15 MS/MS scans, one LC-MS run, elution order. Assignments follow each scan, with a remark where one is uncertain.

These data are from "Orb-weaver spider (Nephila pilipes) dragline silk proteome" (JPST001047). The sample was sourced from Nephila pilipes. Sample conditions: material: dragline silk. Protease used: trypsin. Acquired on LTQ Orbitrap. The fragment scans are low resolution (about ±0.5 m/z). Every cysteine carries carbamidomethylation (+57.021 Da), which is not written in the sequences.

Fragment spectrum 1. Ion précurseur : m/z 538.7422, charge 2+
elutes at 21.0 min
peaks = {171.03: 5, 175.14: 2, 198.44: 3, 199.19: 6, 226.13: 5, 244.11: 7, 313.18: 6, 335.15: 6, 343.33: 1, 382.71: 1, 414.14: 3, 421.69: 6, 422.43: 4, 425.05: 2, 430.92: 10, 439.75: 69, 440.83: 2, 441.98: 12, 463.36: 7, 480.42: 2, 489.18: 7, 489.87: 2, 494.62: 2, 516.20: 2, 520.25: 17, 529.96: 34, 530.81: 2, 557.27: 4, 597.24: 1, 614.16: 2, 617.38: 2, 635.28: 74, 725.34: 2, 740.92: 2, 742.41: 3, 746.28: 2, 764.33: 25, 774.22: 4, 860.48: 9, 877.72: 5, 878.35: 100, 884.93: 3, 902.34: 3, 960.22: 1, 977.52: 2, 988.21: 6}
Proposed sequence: VVNEN[+0.9840]GQCR
ID confidence: almost certain, 99%
PTMs: deamidation on N5; Elemental formula: C41H69N15O17S; Calculated mass: 1075.4717 Da; Explained intensity: 82%; Cleavages seen: 8 of 8; Precursor neutral mass: 1075.470 Da
Assignments: y1 = 175.14, b2 = 199.19, b3 = 313.18, y2 = 335.15, y7-H2O 2+ = 430.92, y7 2+ = 439.75, y3 = 463.36, y8 2+ = 489.18, y4 = 520.25, parent-H2O 2+ = 529.96, b5 = 557.27, b6-NH3 = 597.24, b6 = 614.16, y5 = 635.28, b7-NH3 = 725.34, b7 = 742.41, y6-H2O = 746.28, y6 = 764.33, y7-H2O = 860.48, y7 = 878.35, b8 = 902.34, y8 = 977.52

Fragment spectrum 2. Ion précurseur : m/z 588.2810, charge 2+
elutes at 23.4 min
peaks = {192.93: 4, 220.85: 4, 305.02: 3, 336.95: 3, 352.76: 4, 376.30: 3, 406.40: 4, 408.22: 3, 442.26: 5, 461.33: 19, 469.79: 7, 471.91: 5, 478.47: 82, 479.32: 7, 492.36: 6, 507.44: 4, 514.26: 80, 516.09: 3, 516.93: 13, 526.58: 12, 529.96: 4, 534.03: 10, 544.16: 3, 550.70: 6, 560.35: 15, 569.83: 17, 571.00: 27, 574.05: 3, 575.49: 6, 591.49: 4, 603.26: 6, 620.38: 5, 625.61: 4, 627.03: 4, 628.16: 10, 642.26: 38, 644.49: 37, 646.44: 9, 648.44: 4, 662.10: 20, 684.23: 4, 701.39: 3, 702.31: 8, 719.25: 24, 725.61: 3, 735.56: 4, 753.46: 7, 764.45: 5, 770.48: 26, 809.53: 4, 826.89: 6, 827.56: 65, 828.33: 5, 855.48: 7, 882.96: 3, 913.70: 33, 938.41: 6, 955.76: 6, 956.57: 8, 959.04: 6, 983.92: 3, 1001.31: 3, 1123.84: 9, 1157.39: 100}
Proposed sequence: GYGAGQQGPGQR
ID confidence: almost certain, 99%
PTMs: none; Elemental formula: C48H74N18O17; Calculated mass: 1174.5479 Da; Explained intensity: 44%; Cleavages seen: 7 of 11; Precursor neutral mass: 1174.547 Da
Assignments: a2 = 192.93, y10 2+ = 478.47, y5 = 514.26, b6-H2O = 516.09, b6 = 534.03, y6 = 642.26, b7 = 662.10, b8-H2O = 701.39, b8-NH3 = 702.31, b8 = 719.25, y7 = 770.48, y8 = 827.56, y10-NH3 = 938.41, b11 = 1001.31

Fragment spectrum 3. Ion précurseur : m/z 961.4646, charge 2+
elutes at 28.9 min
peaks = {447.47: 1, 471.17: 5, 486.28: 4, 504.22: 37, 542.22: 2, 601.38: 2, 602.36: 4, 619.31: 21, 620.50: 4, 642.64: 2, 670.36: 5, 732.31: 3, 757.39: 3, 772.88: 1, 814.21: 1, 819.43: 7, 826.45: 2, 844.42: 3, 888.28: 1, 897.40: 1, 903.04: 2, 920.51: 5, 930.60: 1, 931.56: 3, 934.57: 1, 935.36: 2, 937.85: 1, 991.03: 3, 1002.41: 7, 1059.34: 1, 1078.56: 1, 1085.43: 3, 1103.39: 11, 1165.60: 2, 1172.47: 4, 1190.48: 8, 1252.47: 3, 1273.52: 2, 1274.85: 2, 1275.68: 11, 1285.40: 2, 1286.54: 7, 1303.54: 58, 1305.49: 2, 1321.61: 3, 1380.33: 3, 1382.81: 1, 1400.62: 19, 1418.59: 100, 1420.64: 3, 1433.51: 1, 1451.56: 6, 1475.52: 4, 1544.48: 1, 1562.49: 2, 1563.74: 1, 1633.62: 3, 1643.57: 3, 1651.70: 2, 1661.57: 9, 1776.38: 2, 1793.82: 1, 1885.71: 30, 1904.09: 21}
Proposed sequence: NRAEAGASSSATSIN[+0.9840]GSVNK
ID confidence: almost certain, 98%
PTMs: deamidation on N15; Elemental formula: C75H128N26O33; Calculated mass: 1920.9137 Da; Explained intensity: 78%; Cleavages seen: 14 of 19; Precursor neutral mass: 1920.915 Da
Assignments: b4 = 471.17, y5-H2O = 486.28, y5 = 504.22, b5 = 542.22, y6-H2O = 601.38, y6-NH3 = 602.36, y6 = 619.31, y6 iso1 = 620.50, b7 = 670.36, y7 = 732.31, b8 = 757.39, y8 = 819.43, b9 = 844.42, y9 = 920.51, b10 = 931.56, b11 = 1002.41, b12-H2O = 1085.43, b12 = 1103.39, b13-H2O = 1172.47, b13 = 1190.48, y13 = 1252.47, a14 = 1275.68, b14-NH3 = 1286.54, b14 = 1303.54, b15-H2O = 1400.62, b15 = 1418.59, y16 = 1451.56, b16 = 1475.52, b18-H2O = 1643.57, y18 = 1651.70, b18 = 1661.57

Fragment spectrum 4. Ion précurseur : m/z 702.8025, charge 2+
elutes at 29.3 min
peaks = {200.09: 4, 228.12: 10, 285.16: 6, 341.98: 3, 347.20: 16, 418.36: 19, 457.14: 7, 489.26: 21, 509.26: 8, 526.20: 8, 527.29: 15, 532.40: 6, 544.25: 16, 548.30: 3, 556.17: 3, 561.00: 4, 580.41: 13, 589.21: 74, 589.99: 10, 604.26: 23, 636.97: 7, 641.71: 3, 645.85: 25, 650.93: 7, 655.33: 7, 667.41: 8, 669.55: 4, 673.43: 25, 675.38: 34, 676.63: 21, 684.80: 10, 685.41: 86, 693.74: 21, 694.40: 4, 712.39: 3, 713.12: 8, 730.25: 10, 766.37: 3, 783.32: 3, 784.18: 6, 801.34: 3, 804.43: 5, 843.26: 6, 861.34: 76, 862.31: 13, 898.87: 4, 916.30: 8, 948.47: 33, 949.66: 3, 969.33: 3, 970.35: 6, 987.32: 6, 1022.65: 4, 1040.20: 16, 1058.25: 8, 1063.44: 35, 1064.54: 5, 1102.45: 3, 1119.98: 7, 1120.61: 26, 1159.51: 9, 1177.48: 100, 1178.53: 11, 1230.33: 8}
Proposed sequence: NLGGN[+0.9840]SGEADAAGDR
ID confidence: almost certain, 99%
PTMs: deamidation on N5; Elemental formula: C53H85N19O26; Calculated mass: 1403.5913 Da; Explained intensity: 71%; Cleavages seen: 12 of 14; Precursor neutral mass: 1403.590 Da
Assignments: a2 = 200.09, b2 = 228.12, b3 = 285.16, y3 = 347.20, y4 = 418.36, b5 = 457.14, y5 = 489.26, b6-H2O = 526.20, b6-NH3 = 527.29, y11 2+ = 532.40, b6 = 544.25, y13-H2O 2+ = 580.41, y13 2+ = 589.21, y6 = 604.26, y14 2+ = 645.85, y7 = 675.38, parent-H2O 2+ = 693.74, b8-H2O = 712.39, b8 = 730.25, b9-H2O = 783.32, b9 = 801.34, y8 = 804.43, y9 = 861.34, y9 iso1 = 862.31, b10 = 916.30, y10 = 948.47, y10 iso1 = 949.66, b11-H2O = 969.33, b11-NH3 = 970.35, b11 = 987.32, y11 = 1063.44, y11 iso1 = 1064.54, y12-H2O = 1102.45, y12 = 1120.61, y13-H2O = 1159.51, y13 = 1177.48, y13 iso1 = 1178.53

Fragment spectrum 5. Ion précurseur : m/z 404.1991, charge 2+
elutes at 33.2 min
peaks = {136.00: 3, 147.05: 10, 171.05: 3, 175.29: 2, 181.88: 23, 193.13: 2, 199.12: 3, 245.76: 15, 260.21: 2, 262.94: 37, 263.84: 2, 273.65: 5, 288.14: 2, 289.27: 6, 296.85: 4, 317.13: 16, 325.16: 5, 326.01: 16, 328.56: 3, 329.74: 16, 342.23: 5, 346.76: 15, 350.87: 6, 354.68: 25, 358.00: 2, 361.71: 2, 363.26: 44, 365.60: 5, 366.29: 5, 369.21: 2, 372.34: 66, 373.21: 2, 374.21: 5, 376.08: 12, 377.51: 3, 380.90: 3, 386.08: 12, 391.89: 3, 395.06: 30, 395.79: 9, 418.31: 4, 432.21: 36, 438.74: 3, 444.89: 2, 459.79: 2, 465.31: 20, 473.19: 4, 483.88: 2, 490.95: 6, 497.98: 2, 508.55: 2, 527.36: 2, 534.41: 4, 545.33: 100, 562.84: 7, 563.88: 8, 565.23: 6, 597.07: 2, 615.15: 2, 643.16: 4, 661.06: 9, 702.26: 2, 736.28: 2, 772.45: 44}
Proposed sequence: DM[+15.9949]IN[+0.9840]GLK
ID confidence: almost certain, 99%
PTMs: oxidation on M2 and deamidation on N4; Elemental formula: C33H58N8O13S; Calculated mass: 806.3844 Da; Explained intensity: 39%; Cleavages seen: 6 of 6; Precursor neutral mass: 806.384 Da
Assignments: y1 = 147.05, y2 = 260.21, b2 = 262.94, y3 = 317.13, y6 2+ = 346.76, b3 = 376.08, parent-H2O 2+ = 395.06, y4 = 432.21, b4-H2O = 473.19, y5 = 545.33, b6-H2O = 643.16, b6 = 661.06

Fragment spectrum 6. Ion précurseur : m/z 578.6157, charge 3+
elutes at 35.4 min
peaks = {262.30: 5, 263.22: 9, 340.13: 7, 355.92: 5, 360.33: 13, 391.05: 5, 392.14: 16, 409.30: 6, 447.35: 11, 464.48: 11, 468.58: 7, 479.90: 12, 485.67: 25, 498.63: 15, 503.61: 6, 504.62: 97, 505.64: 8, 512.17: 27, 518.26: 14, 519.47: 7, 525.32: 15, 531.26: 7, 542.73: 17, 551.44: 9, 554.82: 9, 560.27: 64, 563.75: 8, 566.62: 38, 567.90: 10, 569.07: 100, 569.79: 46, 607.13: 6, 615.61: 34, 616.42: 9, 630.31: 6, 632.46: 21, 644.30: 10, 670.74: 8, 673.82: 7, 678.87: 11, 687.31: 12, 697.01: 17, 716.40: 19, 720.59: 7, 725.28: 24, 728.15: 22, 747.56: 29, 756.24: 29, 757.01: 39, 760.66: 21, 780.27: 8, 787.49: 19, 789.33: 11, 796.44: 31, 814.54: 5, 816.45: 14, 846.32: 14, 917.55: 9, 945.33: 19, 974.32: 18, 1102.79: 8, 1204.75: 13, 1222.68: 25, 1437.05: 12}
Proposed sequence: AAAAGGLGGYGAGQQGSGQR
ID confidence: almost certain, 99%
PTMs: none; Elemental formula: C70H112N26O26; Calculated mass: 1732.8241 Da; Explained intensity: 36%; Cleavages seen: 12 of 19; Precursor neutral mass: 1732.825 Da
Assignments: y3 = 360.33, y8 2+ = 409.30, y4 = 447.35, y10-H2O 2+ = 464.48, y5 = 504.62, y5 iso1 = 505.64, b8-H2O = 551.44, y11 2+ = 554.82, b15-H2O 2+ = 607.13, b15 2+ = 615.61, y6 = 632.46, b16 2+ = 644.30, y15 2+ = 697.01, b18 2+ or y16-H2O 2+ = 716.40, y16 2+ = 725.28, y7 = 760.66, y18-H2O 2+ = 787.49, b10 = 789.33, y18 2+ = 796.44, b12 = 917.55, b14 = 1102.79, y13 = 1222.68

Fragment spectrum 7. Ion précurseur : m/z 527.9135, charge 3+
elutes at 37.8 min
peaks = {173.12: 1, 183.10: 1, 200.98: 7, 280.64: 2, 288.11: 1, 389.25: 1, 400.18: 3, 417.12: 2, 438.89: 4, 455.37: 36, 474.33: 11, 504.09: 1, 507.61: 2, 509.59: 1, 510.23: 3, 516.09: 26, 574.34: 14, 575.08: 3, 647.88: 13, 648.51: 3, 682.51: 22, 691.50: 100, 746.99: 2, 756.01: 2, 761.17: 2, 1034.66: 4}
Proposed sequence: AESFSIANSDGN[+0.9840]GRR
ID confidence: highly likely, 90%
Alternative assignments: AESFSIAN[+0.9840]SDGNGRR (less likely, 10%)
The site of the modification is ambiguous.
PTMs: deamidation on N12; Elemental formula: C63H100N22O26; Calculated mass: 1580.7179 Da; Explained intensity: 79%; Cleavages seen: 6 of 14; Precursor neutral mass: 1580.719 Da
Assignments (best match): b2 = 200.98, b3 = 288.11, y8 2+ = 438.89, y13-H2O 3+ = 455.37, y9 2+ = 474.33, y11 2+ = 574.34, y12 2+ = 647.88, y13-H2O 2+ = 682.51, y13 2+ = 691.50, y14-H2O 2+ = 746.99, y14 2+ = 756.01

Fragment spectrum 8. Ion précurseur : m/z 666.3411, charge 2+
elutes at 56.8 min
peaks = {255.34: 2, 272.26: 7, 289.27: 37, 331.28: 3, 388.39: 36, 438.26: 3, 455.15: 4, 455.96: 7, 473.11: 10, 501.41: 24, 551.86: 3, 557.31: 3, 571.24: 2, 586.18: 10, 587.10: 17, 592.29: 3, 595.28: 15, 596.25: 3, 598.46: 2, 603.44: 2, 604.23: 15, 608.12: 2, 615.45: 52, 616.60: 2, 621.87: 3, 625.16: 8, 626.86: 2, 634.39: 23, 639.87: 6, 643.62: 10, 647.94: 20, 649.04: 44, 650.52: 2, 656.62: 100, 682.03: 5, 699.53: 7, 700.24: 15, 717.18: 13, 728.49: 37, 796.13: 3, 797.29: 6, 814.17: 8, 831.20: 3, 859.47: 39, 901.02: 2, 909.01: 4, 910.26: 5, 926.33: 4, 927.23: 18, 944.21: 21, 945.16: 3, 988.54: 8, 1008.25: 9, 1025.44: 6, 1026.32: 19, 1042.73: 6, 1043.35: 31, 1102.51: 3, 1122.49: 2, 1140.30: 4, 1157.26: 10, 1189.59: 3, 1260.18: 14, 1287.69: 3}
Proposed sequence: AASNEMLNLVNR
ID confidence: almost certain, 99%
PTMs: none; Elemental formula: C54H94N18O19S; Calculated mass: 1330.6663 Da; Explained intensity: 59%; Cleavages seen: 9 of 11; Precursor neutral mass: 1330.668 Da
Assignments: y2-NH3 = 272.26, y2 = 289.27, y3 = 388.39, b5-H2O = 455.15, b5 = 473.11, y4 = 501.41, y9 2+ = 551.86, b6-H2O = 586.18, b6-NH3 = 587.10, y10 2+ = 595.28, y5-NH3 = 598.46, b6 = 604.23, y5 = 615.45, y5 iso1 = 616.60, b7-NH3 = 700.24, b7 = 717.18, y6 = 728.49, b8-NH3 = 814.17, b8 = 831.20, y7 = 859.47, b9-H2O = 926.33, b9-NH3 = 927.23, b9 = 944.21, b9 iso1 = 945.16, y8 = 988.54, b10-H2O = 1025.44, b10-NH3 = 1026.32, b10 = 1043.35, y9 = 1102.51, y10 = 1189.59

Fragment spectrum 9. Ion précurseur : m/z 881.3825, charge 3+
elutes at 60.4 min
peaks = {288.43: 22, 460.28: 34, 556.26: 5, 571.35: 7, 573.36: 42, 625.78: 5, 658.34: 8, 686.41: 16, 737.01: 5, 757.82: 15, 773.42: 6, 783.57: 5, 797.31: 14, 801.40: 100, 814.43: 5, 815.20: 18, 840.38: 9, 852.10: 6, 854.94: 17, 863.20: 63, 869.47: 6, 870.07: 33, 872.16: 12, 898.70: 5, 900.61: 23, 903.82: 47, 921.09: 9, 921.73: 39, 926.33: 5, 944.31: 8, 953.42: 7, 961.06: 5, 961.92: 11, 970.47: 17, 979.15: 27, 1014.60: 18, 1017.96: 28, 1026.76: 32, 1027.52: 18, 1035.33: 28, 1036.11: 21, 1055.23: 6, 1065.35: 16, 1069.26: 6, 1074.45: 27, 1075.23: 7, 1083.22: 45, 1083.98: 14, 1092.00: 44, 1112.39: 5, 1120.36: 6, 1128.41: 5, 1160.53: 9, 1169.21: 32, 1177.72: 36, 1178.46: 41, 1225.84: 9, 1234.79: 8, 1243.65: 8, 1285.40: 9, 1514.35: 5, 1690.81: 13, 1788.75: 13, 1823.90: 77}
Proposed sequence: GRDNQSDN[-17.0265]GQDDNDNNVDILGDLR
ID confidence: less likely, 30%
Alternative assignments: GRDNQSDNGQ[-17.0265]DDNDNNVDILGDLR (less likely, 30%); GRDNQSDNGQDDN[-17.0265]DNNVDILGDLR (less likely, 10%); none of these (less likely, 30%)
The site of the modification is ambiguous.
Precursor neutral mass: 2641.126 Da
Assignments (best match): y2 = 288.43, y4 = 460.28, y5-NH3 = 556.26, b5 = 571.35, y5 = 573.36, b6 = 658.34, y6 = 686.41, y13 2+ = 737.01, b14 2+ = 757.82, b7 = 773.42, y7-H2O = 783.57, y7 = 801.40, b15 2+ = 815.20, b8 = 870.07, b16 2+ = 872.16, y8 = 900.61, b17 2+ = 921.73, b18 2+ = 979.15, y9 = 1014.60, b19 2+ = 1035.33, b10 = 1055.23, b20-H2O 2+ = 1083.22, b20 2+ = 1092.00, b21 2+ = 1120.36, y10 = 1128.41, b22-H2O 2+ = 1169.21, b22 2+ = 1178.46, b23-H2O 2+ or y11-H2O = 1225.84, b23 2+ = 1234.79, y11 = 1243.65, b12 = 1285.40, b14 = 1514.35

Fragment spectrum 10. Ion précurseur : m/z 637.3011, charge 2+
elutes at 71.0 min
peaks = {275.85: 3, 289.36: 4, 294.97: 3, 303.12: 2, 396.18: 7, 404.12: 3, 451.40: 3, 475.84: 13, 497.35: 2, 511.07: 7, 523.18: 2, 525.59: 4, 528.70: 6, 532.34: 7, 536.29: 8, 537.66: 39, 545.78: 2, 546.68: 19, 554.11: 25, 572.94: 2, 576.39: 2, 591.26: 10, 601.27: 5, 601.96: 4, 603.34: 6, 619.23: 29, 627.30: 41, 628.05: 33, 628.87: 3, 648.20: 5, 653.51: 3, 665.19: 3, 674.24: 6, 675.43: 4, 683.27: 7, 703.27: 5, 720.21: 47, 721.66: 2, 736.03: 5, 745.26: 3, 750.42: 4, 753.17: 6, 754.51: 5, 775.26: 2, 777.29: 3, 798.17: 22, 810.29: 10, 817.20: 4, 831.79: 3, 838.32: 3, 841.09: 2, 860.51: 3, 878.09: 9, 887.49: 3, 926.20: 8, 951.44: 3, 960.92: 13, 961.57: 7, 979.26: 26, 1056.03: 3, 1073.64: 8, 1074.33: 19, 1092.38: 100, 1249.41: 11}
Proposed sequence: SLFQDEGTTLY
ID confidence: almost certain, 99%
PTMs: none; Elemental formula: C57H84N12O21; Calculated mass: 1272.5874 Da; Explained intensity: 51%; Cleavages seen: 8 of 10; Precursor neutral mass: 1272.588 Da
Assignments: y2 = 294.97, y3 = 396.18, b4 = 475.84, y5 = 554.11, b5 = 591.26, parent-H2O 2+ = 628.05, y6-H2O = 665.19, y6 = 683.27, b6-NH3 = 703.27, b6 = 720.21, b7 = 777.29, y7 = 798.17, b8 = 878.09, y8 = 926.20, b9 = 979.26, b10-H2O = 1074.33, b10 = 1092.38

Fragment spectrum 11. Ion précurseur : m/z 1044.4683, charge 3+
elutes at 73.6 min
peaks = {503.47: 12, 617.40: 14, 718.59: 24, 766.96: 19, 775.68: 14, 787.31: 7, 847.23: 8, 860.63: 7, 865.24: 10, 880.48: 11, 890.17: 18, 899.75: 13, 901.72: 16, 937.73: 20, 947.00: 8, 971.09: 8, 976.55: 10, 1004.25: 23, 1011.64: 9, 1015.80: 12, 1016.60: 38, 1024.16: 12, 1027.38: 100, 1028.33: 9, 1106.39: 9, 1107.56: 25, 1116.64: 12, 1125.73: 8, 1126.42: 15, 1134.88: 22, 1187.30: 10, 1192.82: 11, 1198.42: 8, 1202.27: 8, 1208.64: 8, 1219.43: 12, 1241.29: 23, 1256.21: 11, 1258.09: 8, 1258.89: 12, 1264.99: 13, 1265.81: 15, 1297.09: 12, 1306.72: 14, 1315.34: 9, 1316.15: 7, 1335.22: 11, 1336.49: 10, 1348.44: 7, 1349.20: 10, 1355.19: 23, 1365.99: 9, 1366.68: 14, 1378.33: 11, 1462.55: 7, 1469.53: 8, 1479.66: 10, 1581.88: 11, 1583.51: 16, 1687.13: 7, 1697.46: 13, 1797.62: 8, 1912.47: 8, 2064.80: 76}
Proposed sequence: GFNGGGLNM[+15.9949]GGFDNGGLNTDGFN[+0.9840]GGGLNTGGLR
ID confidence: about even, 45%
Alternative assignments: GFNGGGLNM[+15.9949]GGFDN[+0.9840]GGLNTDGFNGGGLNTGGLR (less likely, 25%); GFN[+0.9840]GGGLNM[+15.9949]GGFDNGGLNTDGFNGGGLNTGGLR (less likely, 5%); none of these (less likely, 25%)
The site of the modification is ambiguous.
Precursor neutral mass: 3130.383 Da
Assignments (best match): y5 = 503.47, y6 = 617.40, y16-H2O 2+ = 766.96, y8 = 787.31, y19-H2O 2+ = 880.48, y10 = 901.72, y20-H2O 2+ = 937.73, y21 2+ = 1004.25, y11 = 1016.60, y23 2+ = 1106.39, b12 or y24-H2O 2+ = 1125.73, y24 2+ = 1134.88, b26-H2O 2+ = 1192.82, y26-H2O 2+ = 1256.21, b27 2+ = 1258.09, y26 2+ = 1264.99, b28 2+ = 1315.34, b14-H2O = 1336.49, b29 2+ = 1365.99, b17 = 1581.88

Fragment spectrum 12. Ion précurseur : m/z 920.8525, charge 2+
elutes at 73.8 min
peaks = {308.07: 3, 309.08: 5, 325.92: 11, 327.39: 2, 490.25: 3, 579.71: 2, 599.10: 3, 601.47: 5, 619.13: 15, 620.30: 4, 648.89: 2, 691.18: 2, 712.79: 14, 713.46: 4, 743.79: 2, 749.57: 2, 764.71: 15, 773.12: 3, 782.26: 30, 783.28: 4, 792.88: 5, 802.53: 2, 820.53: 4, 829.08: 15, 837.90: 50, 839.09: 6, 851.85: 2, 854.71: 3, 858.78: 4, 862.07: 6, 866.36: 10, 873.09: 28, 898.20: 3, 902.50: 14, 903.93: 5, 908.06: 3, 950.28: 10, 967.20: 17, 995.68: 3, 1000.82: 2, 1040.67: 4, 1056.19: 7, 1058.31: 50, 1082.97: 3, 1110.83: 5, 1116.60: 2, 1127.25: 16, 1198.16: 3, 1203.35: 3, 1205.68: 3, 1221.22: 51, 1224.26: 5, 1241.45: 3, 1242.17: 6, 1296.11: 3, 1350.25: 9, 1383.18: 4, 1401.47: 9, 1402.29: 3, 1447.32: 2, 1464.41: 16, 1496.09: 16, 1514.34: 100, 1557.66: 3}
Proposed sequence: VEFNEYGQCNCICF isolated at M+1
ID confidence: highly likely, 90%
PTMs: only the fixed ones; Elemental formula: C78H110N20O26S3; Calculated mass: 1838.7062 Da; Explained intensity: 62%; Cleavages seen: 9 of 13; Precursor neutral mass: 1839.690 Da (M+1 peak)
Assignments: y2 = 325.92, y4 = 599.10, b5 = 619.13, b5 iso1 = 620.30, y5 = 712.79, b6 = 782.26, b6 iso1 = 783.28, y6 = 873.09, b8-NH3 = 950.28, b8 = 967.20, y8 = 1058.31, b9 = 1127.25, y9 = 1221.22, b10-NH3 = 1224.26, b10 = 1241.45, y10 = 1350.25, b11-H2O = 1383.18, b11 = 1401.47, b11 iso1 = 1402.29, y11-NH3 = 1447.32, y11 = 1464.41, b12 = 1514.34

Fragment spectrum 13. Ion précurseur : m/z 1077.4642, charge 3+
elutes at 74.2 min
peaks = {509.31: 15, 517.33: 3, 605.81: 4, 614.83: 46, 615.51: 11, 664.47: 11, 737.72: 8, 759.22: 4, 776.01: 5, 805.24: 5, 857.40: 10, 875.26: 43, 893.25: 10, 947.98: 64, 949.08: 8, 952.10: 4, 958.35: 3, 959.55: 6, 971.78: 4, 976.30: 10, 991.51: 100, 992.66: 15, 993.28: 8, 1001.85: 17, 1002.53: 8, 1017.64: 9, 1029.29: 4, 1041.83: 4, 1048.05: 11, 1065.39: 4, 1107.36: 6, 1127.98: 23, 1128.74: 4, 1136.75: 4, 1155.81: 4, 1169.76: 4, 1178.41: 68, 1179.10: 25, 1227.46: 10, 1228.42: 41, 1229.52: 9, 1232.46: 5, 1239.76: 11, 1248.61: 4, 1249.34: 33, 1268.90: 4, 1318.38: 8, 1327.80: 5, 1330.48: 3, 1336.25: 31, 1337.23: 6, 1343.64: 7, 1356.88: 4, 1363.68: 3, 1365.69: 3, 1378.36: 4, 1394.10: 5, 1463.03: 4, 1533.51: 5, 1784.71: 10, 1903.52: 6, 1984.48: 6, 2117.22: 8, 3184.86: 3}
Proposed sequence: NVDDTCAVTCLSPCYFVPNPN[+0.9840]GACPICK
ID confidence: highly likely, 95%
PTMs: deamidation on N21; Elemental formula: C135H208N36O46S5; Calculated mass: 3229.3647 Da; Explained intensity: 76%; Cleavages seen: 16 of 27; Precursor neutral mass: 3229.371 Da
Assignments: y9 2+ = 509.31, y4 = 517.33, y11 2+ = 614.83, y12 2+ = 664.47, y13 2+ = 737.72, b7-NH3 = 759.22, b7 = 776.01, y7 = 805.24, b8-H2O = 857.40, b8 = 875.26, y16 2+ = 947.98, b16 2+ = 952.10, b9-H2O = 958.35, b9 = 976.30, y17 2+ = 991.51, b17 2+ = 1001.85, y9 = 1017.64, y18 2+ = 1048.05, b19 2+ = 1107.36, y19 2+ = 1127.98, b20 2+ = 1155.81, y20 2+ = 1178.41, y11 = 1228.42, y11 iso1 = 1229.52, b11-NH3 = 1232.46, b11 = 1249.34, b12-H2O = 1318.38, b12 = 1336.25, b12 iso1 = 1337.23, y23 2+ = 1343.64, y24 2+ = 1394.10, b26 2+ = 1463.03, b27-H2O 2+ = 1533.51, b16 = 1903.52

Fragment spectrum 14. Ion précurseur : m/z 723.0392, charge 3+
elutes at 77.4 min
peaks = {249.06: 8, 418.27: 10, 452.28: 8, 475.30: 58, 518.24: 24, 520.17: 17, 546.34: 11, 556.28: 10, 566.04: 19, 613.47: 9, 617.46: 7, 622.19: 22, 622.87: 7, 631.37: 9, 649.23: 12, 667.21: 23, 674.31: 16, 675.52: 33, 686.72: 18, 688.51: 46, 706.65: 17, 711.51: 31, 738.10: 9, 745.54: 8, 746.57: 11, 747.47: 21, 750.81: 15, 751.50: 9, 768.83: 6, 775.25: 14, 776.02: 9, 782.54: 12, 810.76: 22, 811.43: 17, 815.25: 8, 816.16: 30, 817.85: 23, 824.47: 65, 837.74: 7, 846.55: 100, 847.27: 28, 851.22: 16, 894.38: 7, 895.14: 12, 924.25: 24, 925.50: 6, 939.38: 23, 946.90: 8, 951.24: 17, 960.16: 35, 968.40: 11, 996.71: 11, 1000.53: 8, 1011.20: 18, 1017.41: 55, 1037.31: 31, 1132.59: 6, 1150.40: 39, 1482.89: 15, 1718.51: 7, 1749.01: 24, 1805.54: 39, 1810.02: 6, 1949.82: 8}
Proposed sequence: TFISAFAN[+0.9840]ALINSQGINEGAK
ID confidence: highly likely, 95%
PTMs: deamidation on N8; Elemental formula: C96H151N25O32; Calculated mass: 2166.0957 Da; Explained intensity: 49%; Cleavages seen: 17 of 20; Precursor neutral mass: 2166.096 Da
Assignments: b2 = 249.06, y9 2+ = 452.28, y5 = 518.24, b5 = 520.17, y11 2+ = 566.04, y12 2+ = 622.19, y6 = 631.37, b6 = 667.21, y7 = 688.51, y14-NH3 2+ or y14-H2O 2+ = 706.65, b7 = 738.10, y15 2+ = 750.81, b15 2+ = 768.83, y16-H2O 2+ = 815.25, y8 = 816.16, y16 2+ = 824.47, y17-NH3 2+ or y17-H2O 2+ = 851.22, y18-H2O 2+ = 894.38, b9 = 924.25, b18 2+ = 946.90, y19 2+ = 960.16, b20 2+ = 1011.20, y10 = 1017.41, b10 = 1037.31, b11-H2O = 1132.59, b11 = 1150.40, y17 = 1718.51, y18 = 1805.54, b19 = 1949.82

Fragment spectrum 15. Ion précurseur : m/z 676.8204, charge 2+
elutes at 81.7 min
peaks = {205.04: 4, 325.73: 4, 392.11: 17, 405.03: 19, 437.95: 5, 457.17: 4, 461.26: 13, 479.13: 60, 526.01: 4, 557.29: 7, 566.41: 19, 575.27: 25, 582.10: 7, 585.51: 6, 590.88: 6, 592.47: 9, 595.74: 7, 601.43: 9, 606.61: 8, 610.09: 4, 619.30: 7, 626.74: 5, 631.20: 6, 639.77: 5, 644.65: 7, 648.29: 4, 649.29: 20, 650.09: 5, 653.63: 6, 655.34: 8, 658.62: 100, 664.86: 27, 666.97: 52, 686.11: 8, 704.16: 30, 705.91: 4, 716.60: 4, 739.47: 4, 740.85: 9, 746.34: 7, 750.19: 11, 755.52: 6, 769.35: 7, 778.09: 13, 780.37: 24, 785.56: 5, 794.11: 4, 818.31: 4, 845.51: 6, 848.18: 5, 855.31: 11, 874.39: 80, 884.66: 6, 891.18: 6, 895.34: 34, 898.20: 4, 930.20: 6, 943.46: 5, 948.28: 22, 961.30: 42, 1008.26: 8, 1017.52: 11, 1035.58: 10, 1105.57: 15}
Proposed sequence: GFLSGLEGLSGSGGD
ID confidence: almost certain, 99%
PTMs: none; Elemental formula: C57H89N15O23; Calculated mass: 1351.6256 Da; Explained intensity: 47%; Cleavages seen: 9 of 14; Precursor neutral mass: 1351.626 Da
Assignments: b2 = 205.04, y5 = 392.11, b4 = 405.03, y6-H2O = 461.26, y6 = 479.13, b6-H2O = 557.29, b6 = 575.27, y7 = 592.47, y8-H2O = 631.20, y8 = 649.29, y8 iso1 = 650.09, b7-H2O = 686.11, b7 = 704.16, y9 = 778.09, b9 = 874.39, b10-H2O = 943.46, y11 = 948.28, b10 = 961.30, y12-H2O = 1017.52, y12 = 1035.58, b12 = 1105.57